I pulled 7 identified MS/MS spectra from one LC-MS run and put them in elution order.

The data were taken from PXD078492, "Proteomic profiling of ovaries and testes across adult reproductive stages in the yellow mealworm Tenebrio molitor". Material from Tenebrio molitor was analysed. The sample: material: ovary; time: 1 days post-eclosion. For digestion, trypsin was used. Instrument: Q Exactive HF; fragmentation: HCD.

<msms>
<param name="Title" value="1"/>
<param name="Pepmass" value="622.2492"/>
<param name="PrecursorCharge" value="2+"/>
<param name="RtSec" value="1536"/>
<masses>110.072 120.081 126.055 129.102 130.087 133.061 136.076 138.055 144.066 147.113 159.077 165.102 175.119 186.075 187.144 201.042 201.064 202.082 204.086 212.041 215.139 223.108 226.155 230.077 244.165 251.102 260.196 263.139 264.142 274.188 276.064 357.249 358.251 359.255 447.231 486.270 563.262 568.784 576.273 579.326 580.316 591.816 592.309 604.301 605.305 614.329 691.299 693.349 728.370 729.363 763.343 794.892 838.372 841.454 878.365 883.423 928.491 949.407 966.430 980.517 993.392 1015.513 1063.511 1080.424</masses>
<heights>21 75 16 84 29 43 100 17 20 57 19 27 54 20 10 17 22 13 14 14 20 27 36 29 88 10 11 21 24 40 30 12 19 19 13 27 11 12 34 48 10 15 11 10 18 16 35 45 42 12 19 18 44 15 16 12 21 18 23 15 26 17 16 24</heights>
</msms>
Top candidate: DC(+57.02)QFDENTGR at M+2, secure, 99%
Molecular formula: C48H72N16O21S; Calculated mass: 1240.4779 Da; Cleavages seen: 6 of 9
Fragment assignments: 120.081 = imm F, 175.119 = y1, 838.372 = y7, 691.299 = y6, 576.273 = y5, 276.064 = b2, 966.430 = y8, 949.407 = y8-17, 447.231 = y4

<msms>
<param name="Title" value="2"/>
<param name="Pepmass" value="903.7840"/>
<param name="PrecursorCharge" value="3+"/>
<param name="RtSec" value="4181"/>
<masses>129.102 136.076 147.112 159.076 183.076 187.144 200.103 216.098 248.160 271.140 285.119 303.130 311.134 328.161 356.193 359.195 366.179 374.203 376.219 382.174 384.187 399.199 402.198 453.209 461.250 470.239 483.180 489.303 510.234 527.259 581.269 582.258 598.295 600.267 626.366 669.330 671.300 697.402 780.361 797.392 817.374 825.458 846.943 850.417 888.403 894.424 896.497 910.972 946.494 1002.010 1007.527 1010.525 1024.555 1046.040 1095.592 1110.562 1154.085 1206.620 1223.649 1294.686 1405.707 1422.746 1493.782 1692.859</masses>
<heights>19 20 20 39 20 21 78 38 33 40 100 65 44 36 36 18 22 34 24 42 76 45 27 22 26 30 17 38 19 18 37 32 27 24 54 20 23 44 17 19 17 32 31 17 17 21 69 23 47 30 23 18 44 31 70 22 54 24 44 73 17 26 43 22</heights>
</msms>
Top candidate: TGGSVSEAQAQAQAQAQAQAQAHLQTK at M+1, secure, 99%
Molecular formula: C110H182N38O42; Calculated mass: 2707.3274 Da; Cleavages seen: 24 of 26
Fragment assignments: 285.119 = b4-18, 200.103 = AQ internal, 384.187 = b5-18, 1294.686 = y12, 1095.592 = y10, 896.497 = y8, 303.130 = b4, 1154.085 = y22^2, 626.366 = y5, 946.494 = y18^2, 399.199 = AQAQ internal, 697.402 = y6, 1024.555 = y9, 1223.649 = y11, 1493.782 = y14, 271.140 = AQA internal, 159.076 = b2, 216.098 = b3, 489.303 = y4, 328.161 = QAQ internal, 374.203 = a5, 248.160 = y2, 825.458 = y7, 846.943 = y16^2, 1046.040 = y20^2, 1002.010 = y19-17^2, 402.198 = b5, 1422.746 = y13, 376.219 = y3, 1206.620 = y11-17, 600.267 = b7-18, 910.972 = y17^2, 1007.527 = y9-17, 671.300 = b8-18, 1110.562 = y21^2, 147.112 = y1, 129.102 = y1-18, 1010.525 = y19^2, 359.195 = y3-17, 1405.707 = y13-17, 817.374 = b9, 888.403 = b10

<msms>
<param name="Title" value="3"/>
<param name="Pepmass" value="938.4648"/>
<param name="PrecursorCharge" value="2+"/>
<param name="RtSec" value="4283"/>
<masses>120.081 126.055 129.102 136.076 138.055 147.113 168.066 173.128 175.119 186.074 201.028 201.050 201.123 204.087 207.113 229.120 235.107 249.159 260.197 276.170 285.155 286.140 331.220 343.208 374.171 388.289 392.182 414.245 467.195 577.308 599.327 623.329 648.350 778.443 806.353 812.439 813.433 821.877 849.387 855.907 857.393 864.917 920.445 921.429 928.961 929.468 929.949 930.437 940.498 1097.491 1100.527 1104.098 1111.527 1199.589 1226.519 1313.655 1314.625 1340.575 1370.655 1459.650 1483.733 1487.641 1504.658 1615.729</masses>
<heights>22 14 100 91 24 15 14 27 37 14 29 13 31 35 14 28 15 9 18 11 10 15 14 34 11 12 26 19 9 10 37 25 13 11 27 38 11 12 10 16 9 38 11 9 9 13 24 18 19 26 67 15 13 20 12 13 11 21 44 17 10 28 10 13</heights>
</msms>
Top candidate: EVYLGNVC(+57.02)QGGVGQAPAR at M+1, secure, 99%
Molecular formula: C79H127N25O26S; Calculated mass: 1873.9105 Da; Cleavages seen: 12 of 17
Fragment assignments: 136.076 = imm Y, 1100.527 = y11, 1370.655 = y14, 864.917 = y17-17^2, 812.439 = y9, 599.327 = y6, 175.119 = y1, 343.208 = y3, 201.123 = a2, 229.120 = b2, 392.182 = b3, 1199.589 = y12, 414.245 = y4, 940.498 = y10, 929.468 = parent-18^2 13C, 1313.655 = y13, 374.171 = b3-18, 285.155 = LGN internal, 1483.733 = y15, 928.961 = parent-18^2

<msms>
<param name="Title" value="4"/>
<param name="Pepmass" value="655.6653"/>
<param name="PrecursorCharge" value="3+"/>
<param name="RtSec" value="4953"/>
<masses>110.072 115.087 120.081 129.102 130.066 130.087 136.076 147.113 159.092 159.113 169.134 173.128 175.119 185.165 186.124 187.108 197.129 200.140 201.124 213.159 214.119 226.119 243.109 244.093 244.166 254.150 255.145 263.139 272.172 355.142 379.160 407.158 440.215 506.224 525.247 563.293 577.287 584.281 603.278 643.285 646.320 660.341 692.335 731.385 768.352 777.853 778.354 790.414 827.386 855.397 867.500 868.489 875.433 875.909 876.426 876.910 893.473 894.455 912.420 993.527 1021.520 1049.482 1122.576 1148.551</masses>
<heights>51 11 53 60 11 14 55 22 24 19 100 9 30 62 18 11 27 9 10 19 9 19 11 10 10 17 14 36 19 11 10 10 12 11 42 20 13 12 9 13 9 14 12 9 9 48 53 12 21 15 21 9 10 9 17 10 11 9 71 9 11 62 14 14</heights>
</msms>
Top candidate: LVPVGADYVHGYEYGAPR at M+2, secure, 99%
Molecular formula: C91H131N23O26; Calculated mass: 1961.9636 Da; Cleavages seen: 11 of 17
Fragment assignments: 169.134 = VP-28 internal, 912.420 = y8, 1049.482 = y9, 185.165 = a2, 136.076 = imm Y, 778.354 = y14^2 13C, 110.072 = imm H, 777.853 = y14^2, 525.247 = y9^2, 263.139 = YV internal, 175.119 = y1, 197.129 = VP internal, 827.386 = y15^2, 563.293 = y5, 226.119 = GAP internal, 272.172 = y2, 213.159 = b2, 254.150 = PVG internal, 855.397 = y7, 255.145 = y2-17, 1148.551 = y10, 692.335 = y6, 440.215 = PVGAD internal, 584.281 = y16^3, 407.158 = GADY internal, 244.093 = GAD internal, 603.278 = PVGADY internal, 875.909 = y16^2

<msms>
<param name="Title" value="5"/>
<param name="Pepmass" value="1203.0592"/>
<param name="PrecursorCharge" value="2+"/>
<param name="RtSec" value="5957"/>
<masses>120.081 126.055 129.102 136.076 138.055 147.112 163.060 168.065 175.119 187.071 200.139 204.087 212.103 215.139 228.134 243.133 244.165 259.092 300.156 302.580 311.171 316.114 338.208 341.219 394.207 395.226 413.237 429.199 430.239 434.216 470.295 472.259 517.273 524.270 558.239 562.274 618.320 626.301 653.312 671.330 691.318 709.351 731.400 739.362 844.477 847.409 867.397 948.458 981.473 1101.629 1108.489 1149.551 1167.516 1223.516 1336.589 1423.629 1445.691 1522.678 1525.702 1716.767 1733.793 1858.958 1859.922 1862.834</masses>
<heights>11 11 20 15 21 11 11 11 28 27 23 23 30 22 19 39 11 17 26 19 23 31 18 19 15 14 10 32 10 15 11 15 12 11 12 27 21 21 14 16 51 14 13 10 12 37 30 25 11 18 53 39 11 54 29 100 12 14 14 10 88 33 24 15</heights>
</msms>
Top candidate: Q(+0.98)LLGEDPNISLDC(+57.02)TGVEQC(+57.02)VR at M+1, probable, 90%
Molecular formula: C98H162N28O38S2; Calculated mass: 2403.1046 Da; Cleavages seen: 13 of 20
Fragment assignments: 1423.629 = y12, 1223.516 = y10, 1108.489 = y9, 691.318 = y5, 243.133 = b2, 847.409 = y7, 1336.589 = y11, 175.119 = y1, 562.274 = y4, 300.156 = LGE internal, 948.458 = y8, 215.139 = a2, 338.208 = b3-18, 434.216 = y3, 1862.834 = y16, 395.226 = b4-18, 981.473 = b9, 524.270 = b5-18, 413.237 = b4

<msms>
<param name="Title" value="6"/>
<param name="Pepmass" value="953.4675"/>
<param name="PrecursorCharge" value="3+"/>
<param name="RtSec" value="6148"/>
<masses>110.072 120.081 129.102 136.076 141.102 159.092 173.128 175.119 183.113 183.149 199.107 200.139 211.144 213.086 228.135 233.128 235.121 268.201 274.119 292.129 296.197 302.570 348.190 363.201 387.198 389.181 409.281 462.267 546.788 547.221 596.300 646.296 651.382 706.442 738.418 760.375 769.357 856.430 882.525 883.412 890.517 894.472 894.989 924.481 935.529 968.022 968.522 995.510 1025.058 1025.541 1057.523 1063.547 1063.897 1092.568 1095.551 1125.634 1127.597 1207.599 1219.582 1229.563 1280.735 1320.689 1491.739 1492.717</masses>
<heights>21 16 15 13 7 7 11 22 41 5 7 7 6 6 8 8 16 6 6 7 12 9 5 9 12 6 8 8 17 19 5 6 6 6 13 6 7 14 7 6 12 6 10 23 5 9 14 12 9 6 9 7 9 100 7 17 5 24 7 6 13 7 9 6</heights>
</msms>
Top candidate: HPPKNWGDTSVFGNLDPAGEYIVSTR at M+1, secure, 99%
Molecular formula: C128H189N35O40; Calculated mass: 2856.3831 Da; Cleavages seen: 13 of 25
Fragment assignments: 1092.568 = y10, 1207.599 = y11, 924.481 = y8, 175.119 = y1, 110.072 = imm H, 546.788 = y10^2, 120.081 = imm F, 235.121 = b2, 738.418 = y6, 136.076 = imm Y, 995.510 = y9, 1491.739 = y14, 363.201 = y3, 462.267 = y4, 228.135 = NL internal, 769.357 = b14^2, 1219.582 = b11, 159.092 = imm W, 1320.689 = y12, 200.139 = NL-28 internal, 883.412 = b16^2, 760.375 = b6, 213.086 = DP internal

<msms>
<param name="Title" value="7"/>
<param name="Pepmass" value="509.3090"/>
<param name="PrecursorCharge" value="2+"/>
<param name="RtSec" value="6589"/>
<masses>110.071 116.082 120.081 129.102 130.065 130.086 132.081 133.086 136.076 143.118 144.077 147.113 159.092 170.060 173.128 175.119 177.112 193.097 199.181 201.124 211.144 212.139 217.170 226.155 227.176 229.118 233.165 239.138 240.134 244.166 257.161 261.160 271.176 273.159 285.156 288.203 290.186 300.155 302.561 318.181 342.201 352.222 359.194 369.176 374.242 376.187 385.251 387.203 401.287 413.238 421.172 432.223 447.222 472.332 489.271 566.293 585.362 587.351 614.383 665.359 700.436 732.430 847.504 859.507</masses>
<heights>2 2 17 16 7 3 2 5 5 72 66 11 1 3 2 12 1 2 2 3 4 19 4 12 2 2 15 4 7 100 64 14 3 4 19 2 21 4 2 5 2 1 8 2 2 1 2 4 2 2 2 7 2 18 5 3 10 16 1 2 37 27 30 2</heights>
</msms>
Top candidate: (+57.02)-IFLDALLR, probable, 90%
Molecular formula: C48H80N12O12; Calculated mass: 1016.6019 Da; Mass error: +1.6 ppm; Cleavages seen: 6 of 7
Fragment assignments: 143.118 = a1, 700.436 = y6, 847.504 = y7, 290.186 = a2, 120.081 = imm F, 587.351 = y5, 175.119 = y1, 318.181 = b2, 300.155 = LDA internal, 271.176 = y2-17, 401.287 = y3, 288.203 = y2, 447.222 = FLDA internal, 413.238 = LDAL internal, 376.187 = FLD internal